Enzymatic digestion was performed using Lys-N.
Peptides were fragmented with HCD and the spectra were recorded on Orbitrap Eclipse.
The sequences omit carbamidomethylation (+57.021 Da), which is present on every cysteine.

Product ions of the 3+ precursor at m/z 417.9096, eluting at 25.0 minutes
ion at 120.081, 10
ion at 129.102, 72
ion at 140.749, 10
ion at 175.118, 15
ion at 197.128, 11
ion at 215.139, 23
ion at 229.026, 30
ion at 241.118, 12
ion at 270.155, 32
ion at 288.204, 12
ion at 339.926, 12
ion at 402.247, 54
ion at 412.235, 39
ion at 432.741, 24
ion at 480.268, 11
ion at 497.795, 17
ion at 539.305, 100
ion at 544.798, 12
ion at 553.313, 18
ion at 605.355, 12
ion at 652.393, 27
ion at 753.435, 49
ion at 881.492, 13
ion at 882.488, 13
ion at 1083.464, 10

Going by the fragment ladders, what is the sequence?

The precursor is at m/z 417.9096, its charge is 3+, and its neutral mass is 1250.707 Da.

We read the y series from the C-terminus, starting from water plus a proton (19.018):
y1 175.118: +156.100 = R
y2 288.204: +113.086 = L/I
y3 402.247: +114.043 = N
y4 539.305: +137.058 = H
y5 652.393: +113.088 = L/I
y6 753.435: +101.042 = T
y7 881.492: +128.057 = Q
Last y ion to whole peptide (MH+): 370.22 = a gap, left open

What the steps support is [370.22 Da]QTLHNLR; they leave the rest open. L stands for leucine or isoleucine, which have the same mass.

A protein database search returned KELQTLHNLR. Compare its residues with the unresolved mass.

370.22 = KEL (calculated 370.222)
Peptide mass: 1250.710 Da (calculated).

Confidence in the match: 99%
Peak annotations: y1 at 175.118, int. TL-H2O at 197.128, int. TL at 215.139, b2-NH3 at 241.118, y4(2+) at 270.155, y2 at 288.204, y3 at 402.247, p-NH3(3+) at 412.235, y7-NH3(2+) at 432.741, y8(2+) at 497.795, y4 at 539.305, y9-H2O(2+) at 553.313, y5 at 652.393, y6 at 753.435, y7 at 881.492, y7 M+1 at 882.488